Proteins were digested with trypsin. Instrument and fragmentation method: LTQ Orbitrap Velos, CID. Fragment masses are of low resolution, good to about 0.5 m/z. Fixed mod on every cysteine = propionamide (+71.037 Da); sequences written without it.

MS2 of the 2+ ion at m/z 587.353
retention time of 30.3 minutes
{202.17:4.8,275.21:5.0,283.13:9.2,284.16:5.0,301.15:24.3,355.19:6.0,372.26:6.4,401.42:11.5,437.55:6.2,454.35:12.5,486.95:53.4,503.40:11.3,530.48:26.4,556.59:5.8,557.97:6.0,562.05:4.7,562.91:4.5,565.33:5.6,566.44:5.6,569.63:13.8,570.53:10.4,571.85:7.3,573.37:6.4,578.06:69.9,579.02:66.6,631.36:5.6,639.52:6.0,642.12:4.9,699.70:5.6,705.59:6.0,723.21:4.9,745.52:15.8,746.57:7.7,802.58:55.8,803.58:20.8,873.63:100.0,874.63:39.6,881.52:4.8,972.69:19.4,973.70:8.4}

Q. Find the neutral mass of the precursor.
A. 1172.691 Da, calculated as (m/z − 1.00728) × 2.

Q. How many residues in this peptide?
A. 11 amino acid residues.

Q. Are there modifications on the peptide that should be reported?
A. No.

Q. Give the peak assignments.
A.
  275.21 y2+ +KK
  745.52 y6+
  802.58 y7+ +G
  873.63 y8+ +A
  437.55 y8++
  972.69 y9+ +V
  486.95 y9++
  530.48 y10++ +S
  202.17 b2+ +NS
  301.15 b3+ +V
  372.26 b4+ +A
  283.13 b3-H2O+
  355.19 b4-NH3+
  881.52 b9-H2O+
  578.06 precursor-H2O++
  746.57 y6+ M+1
  803.58 y7+ M+1
  874.63 y8+ M+1
  973.70 y9+ M+1

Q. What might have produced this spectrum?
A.
  NSVAGPFIIKK [very strong, 99%]

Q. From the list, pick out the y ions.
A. y2, y6, y7, y8, y9 and y10.

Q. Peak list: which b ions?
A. b2, b3 and b4.

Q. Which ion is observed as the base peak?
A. The ion y8+ gives the peak at m/z 873.63; it corresponds to the last 8 residues (AGPFIIKK), charge 1+.